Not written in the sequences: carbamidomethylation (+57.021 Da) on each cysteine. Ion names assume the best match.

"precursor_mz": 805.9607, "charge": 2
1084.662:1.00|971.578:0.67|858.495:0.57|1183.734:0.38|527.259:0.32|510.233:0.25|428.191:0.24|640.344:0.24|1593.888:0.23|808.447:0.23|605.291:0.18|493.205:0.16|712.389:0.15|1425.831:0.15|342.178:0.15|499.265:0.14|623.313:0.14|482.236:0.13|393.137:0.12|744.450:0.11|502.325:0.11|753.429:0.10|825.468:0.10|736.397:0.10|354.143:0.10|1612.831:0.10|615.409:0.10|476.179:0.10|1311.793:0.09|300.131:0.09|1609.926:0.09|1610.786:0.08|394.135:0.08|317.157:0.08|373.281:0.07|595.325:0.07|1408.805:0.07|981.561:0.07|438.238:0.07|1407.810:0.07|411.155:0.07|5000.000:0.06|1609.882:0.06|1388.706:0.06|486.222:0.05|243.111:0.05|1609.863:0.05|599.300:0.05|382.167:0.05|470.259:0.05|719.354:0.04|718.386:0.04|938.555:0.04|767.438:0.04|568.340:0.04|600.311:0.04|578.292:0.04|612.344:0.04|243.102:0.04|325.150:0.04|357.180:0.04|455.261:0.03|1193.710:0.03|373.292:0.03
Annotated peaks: 373.281 is y3 +LLK, 502.325 is y4 +E, 615.409 is y5 +L, 744.450 is y6 +E, 858.495 is y7 +N, 971.578 is y8 +I, 1084.662 is y9 +L, 1183.734 is y10 +V, 1311.793 is y11 +Q, 1425.831 is y12 +N, 300.131 is b3 +GQN, 428.191 is b4 +Q, 527.259 is b5 +V, 640.344 is b6 +L, 753.429 is b7 +I, 1407.810 is y12-H2O, 1408.805 is y12-NH3, 510.233 is b5-NH3, 623.313 is b6-NH3, 736.397 is b7-NH3, 499.265 is a5, 612.344 is a6, 243.111 is internal QN, 342.178 is internal NQV, 357.180 is internal INE, 455.261 is internal NQVL, 470.259 is internal LINE, 486.222 is internal NELE
Best candidate: GQNQVLINELELLK
Reliability: high, 99%
Mods: none
Molecular formula: C71H123N19O23
Calculated monoisotopic mass: 1609.9039 Da
Precursor error: +1.8 ppm
Explained intensity: 65%
Cleavages seen: 10 of 13

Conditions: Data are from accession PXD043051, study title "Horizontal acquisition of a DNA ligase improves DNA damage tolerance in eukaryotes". The sample was taken from Adineta vaga. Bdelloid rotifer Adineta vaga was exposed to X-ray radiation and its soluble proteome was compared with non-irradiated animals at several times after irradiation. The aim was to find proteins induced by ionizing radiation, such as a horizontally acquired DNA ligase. Conditions of this sample: material: whole animal soluble protein extract. The digest was prepared with trypsin. Mass spectrometer: timsTOF Pro.